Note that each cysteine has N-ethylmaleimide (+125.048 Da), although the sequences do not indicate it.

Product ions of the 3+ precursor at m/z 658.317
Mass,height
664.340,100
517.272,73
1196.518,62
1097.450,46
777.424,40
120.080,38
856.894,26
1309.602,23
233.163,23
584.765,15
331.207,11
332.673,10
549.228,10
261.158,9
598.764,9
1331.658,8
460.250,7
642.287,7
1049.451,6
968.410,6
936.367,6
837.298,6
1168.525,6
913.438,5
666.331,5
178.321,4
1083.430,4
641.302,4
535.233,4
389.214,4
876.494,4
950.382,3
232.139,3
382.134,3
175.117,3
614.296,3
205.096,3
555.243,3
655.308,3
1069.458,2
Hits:
1) FLDEHPGGDEVLFGEVGR: 0.99
Modified residues: none; Chemical formula: C88H129N23O29; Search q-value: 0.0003; Observed mass: 1971.929 Da
Marked peaks:
immonium F	120.080
y1	175.117
internal FG	205.096
y2	232.139
a2	233.163
b2	261.158
y3	331.207
y6^2	332.673
internal DEH	382.134
y7^2	389.214
y4	460.250
y5	517.272
b10^2	549.228
internal PGGDEV	555.243
b11^2	598.764
b5	642.287
b12^2	655.308
y6	664.340
y13^2	666.331
y7	777.424
y16^2	856.894
y8	876.494
y17^2	913.438
b9	968.410
a10	1069.458
b10	1097.450
a11	1168.525
b11	1196.518
b12	1309.602
y13	1331.658

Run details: The study covers Yarrowia lipolytica and Rhodotorula toruloides. Sample details: strain: IFO0880; material: cells; method: label-free data-dependent acquisition, Orbitrap Fusion Lumos. Cleavage enzyme: trypsin. Fragment ions were generated by HCD.